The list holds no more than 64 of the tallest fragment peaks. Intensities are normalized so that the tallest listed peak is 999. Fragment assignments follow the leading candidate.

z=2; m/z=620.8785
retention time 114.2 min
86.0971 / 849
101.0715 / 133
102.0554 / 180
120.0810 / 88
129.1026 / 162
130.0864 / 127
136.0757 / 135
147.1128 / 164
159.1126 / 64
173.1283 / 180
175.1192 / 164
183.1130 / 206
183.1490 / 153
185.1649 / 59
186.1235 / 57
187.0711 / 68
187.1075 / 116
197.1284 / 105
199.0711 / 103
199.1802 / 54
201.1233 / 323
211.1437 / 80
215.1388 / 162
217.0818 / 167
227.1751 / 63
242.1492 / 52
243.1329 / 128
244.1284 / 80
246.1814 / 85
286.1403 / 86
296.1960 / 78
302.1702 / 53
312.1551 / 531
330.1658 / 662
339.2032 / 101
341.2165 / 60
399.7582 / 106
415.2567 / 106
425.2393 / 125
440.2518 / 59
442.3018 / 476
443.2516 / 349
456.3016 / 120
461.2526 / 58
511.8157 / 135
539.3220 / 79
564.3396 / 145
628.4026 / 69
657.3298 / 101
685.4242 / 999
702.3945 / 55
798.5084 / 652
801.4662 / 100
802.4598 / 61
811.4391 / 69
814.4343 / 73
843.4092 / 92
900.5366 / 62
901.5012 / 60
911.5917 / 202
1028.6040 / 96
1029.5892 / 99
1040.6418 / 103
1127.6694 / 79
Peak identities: 147.11 -> y1 +K, 246.18 -> y2 +V, 442.30 -> y4 +PV, 628.40 -> y5 +K[Carboxymethyl], 685.42 -> y6 +G, 798.51 -> y7 +L, 399.76 -> y7++, 911.59 -> y8 +L, 456.30 -> y8++, 1040.64 -> y9 +E, 1127.67 -> y10 +S, 564.34 -> y10++, 201.12 -> b2 +LS, 330.17 -> b3 +E, 443.25 -> b4 +L, 129.10 -> y1-H2O, 130.09 -> y1-NH3, 511.82 -> y9-H2O++, 183.11 -> b2-H2O, 312.16 -> b3-H2O, 425.24 -> b4-H2O, 173.13 -> a2, 302.17 -> a3, 415.26 -> a4, 197.13 -> PV internal, 199.07 -> SE-H2O internal, 199.18 -> LL-CO internal, 215.14 -> EL-CO internal, 217.08 -> SE internal, 227.18 -> LL internal, 243.13 -> EL internal, 244.13 -> GK[Carboxymethyl] internal, 296.20 -> PVV internal, 440.25 -> GK[Carboxymethyl]PV internal, 86.10 -> immonium L/I, 102.06 -> immonium E
Plausible peptides:
1. LSELLGK[Carboxymethyl]PVVK - likely, 75%
Neutral mass: 1239.742 Da

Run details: Peptides were generated by digestion with trypsin. Spectra were acquired by HCD fragmentation; the instrument was Q Exactive.